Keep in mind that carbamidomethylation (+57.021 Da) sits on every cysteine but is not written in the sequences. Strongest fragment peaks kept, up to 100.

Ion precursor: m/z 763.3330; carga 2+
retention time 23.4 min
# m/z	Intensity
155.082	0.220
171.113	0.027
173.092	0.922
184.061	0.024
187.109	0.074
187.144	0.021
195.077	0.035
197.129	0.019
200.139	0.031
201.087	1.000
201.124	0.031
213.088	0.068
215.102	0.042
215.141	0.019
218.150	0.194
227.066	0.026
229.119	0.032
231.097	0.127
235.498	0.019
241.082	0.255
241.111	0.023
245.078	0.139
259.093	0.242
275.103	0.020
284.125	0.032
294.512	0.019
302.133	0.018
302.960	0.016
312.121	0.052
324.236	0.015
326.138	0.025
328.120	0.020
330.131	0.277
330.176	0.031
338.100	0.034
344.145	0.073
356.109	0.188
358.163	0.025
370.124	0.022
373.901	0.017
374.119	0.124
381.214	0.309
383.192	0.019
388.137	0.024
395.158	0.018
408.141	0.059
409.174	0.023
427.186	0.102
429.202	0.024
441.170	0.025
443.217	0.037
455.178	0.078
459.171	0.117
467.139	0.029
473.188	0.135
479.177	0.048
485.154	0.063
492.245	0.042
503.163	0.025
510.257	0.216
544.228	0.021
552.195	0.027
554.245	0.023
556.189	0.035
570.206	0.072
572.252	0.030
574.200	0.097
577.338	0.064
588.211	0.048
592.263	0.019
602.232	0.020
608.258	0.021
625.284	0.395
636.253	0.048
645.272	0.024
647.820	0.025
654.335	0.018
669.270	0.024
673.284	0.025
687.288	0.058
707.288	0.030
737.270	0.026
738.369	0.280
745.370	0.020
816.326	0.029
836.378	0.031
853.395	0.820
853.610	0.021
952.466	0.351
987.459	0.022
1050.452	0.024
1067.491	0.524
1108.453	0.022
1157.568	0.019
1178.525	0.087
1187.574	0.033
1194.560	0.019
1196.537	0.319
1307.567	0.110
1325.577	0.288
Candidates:
1) AEEEDVDIDEYAK | 0.99
Mods: none
Monoisotopic mass: 1524.6468 Da
Precursor error: +3.1 ppm
Matched intensity: 81%
Bond coverage: 10 of 12
Order taken from the database: A1-E2, A12-K13
Annotation: 173.092 = a2; 187.109 = int. DV-CO; 200.139 = y2-H2O; 201.087 = b2; 201.124 = y2-NH3; 215.102 = int. DV; 218.150 = y2; 227.066 = int. ED-H2O; 229.119 = int. DI; 231.097 = int. EE-CO; 241.082 = int. EE-H2O; 245.078 = int. ED; 259.093 = int. EE; 302.133 = a3; 312.121 = b3-H2O; 326.138 = int. EDV-H2O; 330.131 = b3; 344.145 = int. EDV; 356.109 = int. EED-H2O; 358.163 = int. IDE; 370.124 = int. EEE-H2O; 374.119 = int. EED; 381.214 = y3; 388.137 = int. EEE; 408.141 = int. DEY; 443.217 = int. DVDI; 459.171 = b4; 473.188 = int. EEDV; 479.177 = int. DEYA; 492.245 = y4-H2O; 503.163 = int. EEED; 510.257 = y4; 556.189 = b5-H2O; 574.200 = b5; 608.258 = y5-NH3; 625.284 = y5; 738.369 = y6; 853.395 = y7; 952.466 = y8; 1067.491 = y9; 1178.525 = y10-H2O; 1196.537 = y10; 1307.567 = y11-H2O; 1325.577 = y11

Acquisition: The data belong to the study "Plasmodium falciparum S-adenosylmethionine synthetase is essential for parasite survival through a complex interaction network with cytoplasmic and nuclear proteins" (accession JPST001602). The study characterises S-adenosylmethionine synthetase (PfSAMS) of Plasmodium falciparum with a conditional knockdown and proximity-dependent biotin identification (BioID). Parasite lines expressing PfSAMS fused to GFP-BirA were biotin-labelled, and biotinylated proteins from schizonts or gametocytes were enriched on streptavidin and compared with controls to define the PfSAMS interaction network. Sample details: organism: Plasmodium falciparum; strain: NF54; extract: streptavidin pull-down of biotinylated proteins; method: nanoLC-MS/MS Orbitrap Exploris 480 DDA positive mode. Protein digestion was performed with trypsin. For these spectra the fragmentation method was HCD.